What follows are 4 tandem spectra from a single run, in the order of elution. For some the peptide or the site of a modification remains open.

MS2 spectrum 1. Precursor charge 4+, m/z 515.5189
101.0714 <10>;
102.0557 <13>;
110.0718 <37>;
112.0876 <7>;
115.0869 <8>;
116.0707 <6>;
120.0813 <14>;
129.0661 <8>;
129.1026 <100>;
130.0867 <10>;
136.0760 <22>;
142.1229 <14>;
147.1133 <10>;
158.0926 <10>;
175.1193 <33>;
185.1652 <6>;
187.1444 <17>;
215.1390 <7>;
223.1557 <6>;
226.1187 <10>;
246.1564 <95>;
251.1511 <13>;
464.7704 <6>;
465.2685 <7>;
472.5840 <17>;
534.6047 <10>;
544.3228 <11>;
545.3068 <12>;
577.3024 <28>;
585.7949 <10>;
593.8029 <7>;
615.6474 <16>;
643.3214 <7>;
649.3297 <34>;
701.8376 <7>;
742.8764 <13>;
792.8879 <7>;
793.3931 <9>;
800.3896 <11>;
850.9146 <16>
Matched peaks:
  175.12 y1 +R
  246.16 y2 +A
  545.31 y5 +IAN(deam)
  465.27 y8++ +RID
  472.58 y12+++
  534.60 y14+++ +AD
  577.30 y15+++ +K
  615.65 y16+++ +D
  649.33 y17+++ +T
  215.14 b2 +IT
  158.09 y1-NH3
  792.89 y14-NH3++
  187.14 a2
  112.09 immonium R-NH3
  793.39 y14-NH3++ 13C
Putative peptide: ITDKADTNRDRIDIAN(deam)AR (prob. 85%) / ITDKADTN(deam)RDRIDIANAR (prob. 15%)
The peaks do not settle the modification site.
Chemical formula: C83H143N29O32
Monoisotopic mass: 2058.0454 Da
Cleavages seen: 9 of 17
Protein's organism: Homo sapiens
Residues the ladder does not order: A5-D6, T7-D10, R11-D13, I14-N16

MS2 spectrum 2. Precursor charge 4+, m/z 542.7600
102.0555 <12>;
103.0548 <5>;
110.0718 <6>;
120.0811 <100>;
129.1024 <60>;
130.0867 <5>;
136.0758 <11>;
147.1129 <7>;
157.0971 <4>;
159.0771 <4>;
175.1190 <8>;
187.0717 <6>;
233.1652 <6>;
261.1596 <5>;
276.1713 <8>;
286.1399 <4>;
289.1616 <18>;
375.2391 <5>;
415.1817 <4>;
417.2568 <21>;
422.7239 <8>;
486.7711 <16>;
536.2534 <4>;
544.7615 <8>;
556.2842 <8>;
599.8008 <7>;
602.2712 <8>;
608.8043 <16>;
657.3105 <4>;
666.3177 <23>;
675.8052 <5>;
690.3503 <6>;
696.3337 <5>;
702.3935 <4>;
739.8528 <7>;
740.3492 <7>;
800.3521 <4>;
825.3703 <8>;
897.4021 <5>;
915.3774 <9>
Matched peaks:
  147.11 y1 +K
  417.26 y3 +NR
  702.39 y6 +GLD
  486.77 y8++ +NR
  608.80 y10++ +ED
  666.32 y11++ +D
  739.85 y12++ +F
  897.40 y15++ +GEE
  276.17 b2 +FK
  375.24 b3 +V
  690.35 b6 +GEE
  129.10 y1-H2O
  130.09 y1-NH3
  599.80 y10-H2O++
  657.31 y11-H2O++
  157.10 VG internal
  159.08 GE-CO internal
  187.07 GE internal
  286.14 VGE internal
  415.18 VGEE internal
  102.06 immonium E
  120.08 immonium F
  740.35 y12++ 13C
Putative peptide: FKVGEEFDEDNRGLDNRK (prob. 90%)
Chemical formula: C92H142N28O33
Monoisotopic mass: 2167.0294 Da
Cleavages seen: 9 of 17
Protein's organism: Homo sapiens
Residues the ladder does not order: F1-K2, G4-E6, E9-D10, N11-R12, G13-D15, N16-R17

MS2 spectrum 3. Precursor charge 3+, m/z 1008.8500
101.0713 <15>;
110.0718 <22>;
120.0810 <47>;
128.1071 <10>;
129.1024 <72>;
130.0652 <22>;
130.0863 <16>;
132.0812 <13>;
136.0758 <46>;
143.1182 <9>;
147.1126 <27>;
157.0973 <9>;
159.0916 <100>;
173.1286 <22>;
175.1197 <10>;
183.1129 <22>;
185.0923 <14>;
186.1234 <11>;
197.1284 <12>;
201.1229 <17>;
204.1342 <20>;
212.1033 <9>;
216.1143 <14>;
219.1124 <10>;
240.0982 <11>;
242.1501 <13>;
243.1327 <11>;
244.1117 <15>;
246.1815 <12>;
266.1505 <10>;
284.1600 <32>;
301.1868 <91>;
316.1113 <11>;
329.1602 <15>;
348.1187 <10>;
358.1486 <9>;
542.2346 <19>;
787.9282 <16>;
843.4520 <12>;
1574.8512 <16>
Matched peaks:
  147.11 y1 +K
  246.18 y2 +V
  173.13 y3++ +V
  1574.85 y14
  787.93 y14++
  201.12 b2 +VT
  129.10 y1-H2O
  130.09 y1-NH3
  843.45 y15-NH3++
  183.11 b2-H2O
  284.16 b3-H2O
  316.11 DAE internal
  101.07 immonium Q
  120.08 immonium F
Putative peptide: VTTMDAELEFAIQPNTTGKQLFDQVVK at M+1 (prob. 55%) / anything else (prob. 45%)

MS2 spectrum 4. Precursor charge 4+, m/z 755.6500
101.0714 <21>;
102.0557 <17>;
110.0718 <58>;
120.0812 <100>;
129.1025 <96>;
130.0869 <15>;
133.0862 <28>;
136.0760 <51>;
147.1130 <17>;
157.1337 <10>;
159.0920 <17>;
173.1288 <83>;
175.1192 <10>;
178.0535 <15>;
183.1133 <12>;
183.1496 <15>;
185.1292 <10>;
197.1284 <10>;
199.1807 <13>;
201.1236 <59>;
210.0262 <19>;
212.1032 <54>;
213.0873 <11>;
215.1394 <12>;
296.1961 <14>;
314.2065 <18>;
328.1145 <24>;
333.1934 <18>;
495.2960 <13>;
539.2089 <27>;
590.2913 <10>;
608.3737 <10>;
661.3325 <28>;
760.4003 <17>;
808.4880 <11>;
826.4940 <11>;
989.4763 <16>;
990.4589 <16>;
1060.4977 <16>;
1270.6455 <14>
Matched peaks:
  147.11 y1 +K
  333.19 y2 +W
  590.29 y4 +EQ
  661.33 y5 +A
  760.40 y6 +V
  989.48 y8 +ND
  1060.50 y9 +A
  1270.65 y11 +PL
  201.12 b2 +TV
  314.21 b3 +L
  826.49 b8
  129.10 y1-H2O
  130.09 y1-NH3
  183.11 b2-H2O
  296.20 b3-H2O
  808.49 b8-H2O
  173.13 a2
  328.11 PDD internal
  539.21 PNPDD internal
  101.07 immonium Q
  102.06 immonium E
  159.09 immonium W
Putative peptide: TVLLSIQALLSAPNPDDPLANDVAEQWK at M+1 (prob. 85%) / anything else (prob. 15%)
Chemical formula: C135H216N34O44
Monoisotopic mass: 3017.5710 Da
Cleavages seen: 11 of 27
Protein's organism: Homo sapiens
Residues the ladder does not order: T1-V2, L4-A8, L9-D17, P18-L19, N21-D22, E25-Q26

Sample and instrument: The sample originates from Homo sapiens. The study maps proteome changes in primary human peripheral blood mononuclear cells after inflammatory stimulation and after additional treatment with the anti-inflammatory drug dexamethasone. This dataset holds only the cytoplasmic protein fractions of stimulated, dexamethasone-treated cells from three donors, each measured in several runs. Sample details: material: peripheral blood mononuclear cells; treatment: inflammatory stimulation plus dexamethasone; extract: cytoplasmic proteins. Digestion protease: trypsin. Peptide fragmentation: HCD.